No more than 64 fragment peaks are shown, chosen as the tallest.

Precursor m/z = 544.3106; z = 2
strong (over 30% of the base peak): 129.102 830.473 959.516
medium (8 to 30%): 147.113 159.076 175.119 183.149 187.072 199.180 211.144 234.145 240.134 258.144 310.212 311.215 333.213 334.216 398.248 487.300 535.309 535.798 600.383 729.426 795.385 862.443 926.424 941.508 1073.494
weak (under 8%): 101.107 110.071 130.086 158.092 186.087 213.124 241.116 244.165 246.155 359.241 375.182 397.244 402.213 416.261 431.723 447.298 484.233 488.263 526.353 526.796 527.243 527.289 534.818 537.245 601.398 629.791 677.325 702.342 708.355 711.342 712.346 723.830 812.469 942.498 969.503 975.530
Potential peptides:
1. KETELQIAR: very strong
Modifications: none
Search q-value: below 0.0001
Taxon: Akkermansia muciniphila
Order not shown by the fragments: none
Peak assignments:
830.473  y7
959.516  y8
535.798  p-NH3++
600.383  y5
729.426  y6
175.119  y1
240.134  b2-H2O
535.309  p-H2O++
487.300  y4
941.508  y8-H2O
258.144  b2
712.346  b6-NH3
101.107  a1
241.116  b2-NH3
246.155  y2
359.241  y3
942.498  y8-NH3
812.469  y7-H2O
158.092  y1-NH3

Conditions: Source species: Akkermansia muciniphila ATCC BAA-835. The sample: strain: MucT (ATCC BAA-835); material: cells; medium: basal medium; treatment: vehicle control; time: 12 h. The protease here was trypsin. Spectra were recorded on Orbitrap Exploris 480 using HCD fragmentation.